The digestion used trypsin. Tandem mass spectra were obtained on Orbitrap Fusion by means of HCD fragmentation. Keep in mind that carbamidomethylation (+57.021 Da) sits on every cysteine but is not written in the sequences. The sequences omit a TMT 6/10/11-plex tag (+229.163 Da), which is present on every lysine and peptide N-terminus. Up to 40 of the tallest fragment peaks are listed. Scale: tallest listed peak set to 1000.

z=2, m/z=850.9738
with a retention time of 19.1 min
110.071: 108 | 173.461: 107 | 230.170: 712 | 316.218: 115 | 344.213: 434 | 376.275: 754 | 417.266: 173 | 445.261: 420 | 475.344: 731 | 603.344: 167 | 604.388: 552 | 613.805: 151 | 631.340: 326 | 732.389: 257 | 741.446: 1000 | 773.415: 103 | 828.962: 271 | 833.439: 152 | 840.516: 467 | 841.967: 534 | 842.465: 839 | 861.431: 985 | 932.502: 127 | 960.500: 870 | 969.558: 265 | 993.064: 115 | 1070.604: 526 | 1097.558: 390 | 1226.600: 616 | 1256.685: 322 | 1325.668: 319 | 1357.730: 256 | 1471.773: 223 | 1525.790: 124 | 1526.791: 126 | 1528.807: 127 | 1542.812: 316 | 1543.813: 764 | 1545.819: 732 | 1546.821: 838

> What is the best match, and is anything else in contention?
{"NTWTEVHEVK": "high, 99%"}

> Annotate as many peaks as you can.
immonium H (110.071), cleaved tag (230.170), a1 (316.218), b1 (344.213), y1 (376.275), a2 (417.266), b2 (445.261), y2 (475.344), a3 (603.344), y3 (604.388), b8^2+ (613.805), b3 (631.340), b4 (732.389), y4 (741.446), a5 (833.439), y5 (840.516), precursor-18^2+ (841.967), precursor-17^2+ (842.465), b5 (861.431), a6 (932.502), b6 (960.500), y6 (969.558), y7 (1070.604), b7 (1097.558), b8 (1226.600), y8 (1256.685), b9 (1325.668), y9 (1357.730)